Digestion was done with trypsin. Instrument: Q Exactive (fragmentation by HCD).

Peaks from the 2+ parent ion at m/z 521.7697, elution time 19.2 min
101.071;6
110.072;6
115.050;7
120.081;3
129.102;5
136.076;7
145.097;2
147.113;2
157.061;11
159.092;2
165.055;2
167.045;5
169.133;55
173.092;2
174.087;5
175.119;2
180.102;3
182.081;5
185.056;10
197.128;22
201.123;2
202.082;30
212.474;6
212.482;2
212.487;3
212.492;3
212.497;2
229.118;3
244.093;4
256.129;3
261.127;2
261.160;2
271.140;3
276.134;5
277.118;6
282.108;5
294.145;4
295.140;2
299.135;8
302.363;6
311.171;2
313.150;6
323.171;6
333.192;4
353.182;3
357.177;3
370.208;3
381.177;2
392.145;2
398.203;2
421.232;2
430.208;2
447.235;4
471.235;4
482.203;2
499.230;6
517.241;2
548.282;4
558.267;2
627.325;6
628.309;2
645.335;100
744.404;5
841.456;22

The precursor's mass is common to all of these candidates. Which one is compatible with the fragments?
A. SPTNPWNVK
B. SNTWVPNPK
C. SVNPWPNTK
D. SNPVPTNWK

Choice D (SNPVPTNWK). Matches among the b and y ions: 1 for A, 4 for B, 4 for C and 12 for D.

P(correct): 99%
Assigned peaks: 129.102 is y1-18, 147.113 is y1, 159.092 is imm(W), 169.133 is internal PV-28, 174.087 is a2, 185.056 is b2-17, 197.128 is internal PV, 202.082 is b2, 271.140 is a3, 282.108 is b3-17, 295.140 is internal PTN-18, 299.135 is b3, 311.171 is internal NPV, 313.150 is internal PTN, 323.171 is y5(2+), 333.192 is y2, 370.208 is a4, 381.177 is b4-17, 398.203 is b4, 421.232 is y7(2+), 430.208 is y3-17, 447.235 is y3, 499.230 is internal PTNW, 548.282 is y4, 627.325 is y5-18, 628.309 is y5-17, 645.335 is y5, 744.404 is y6, 841.456 is y7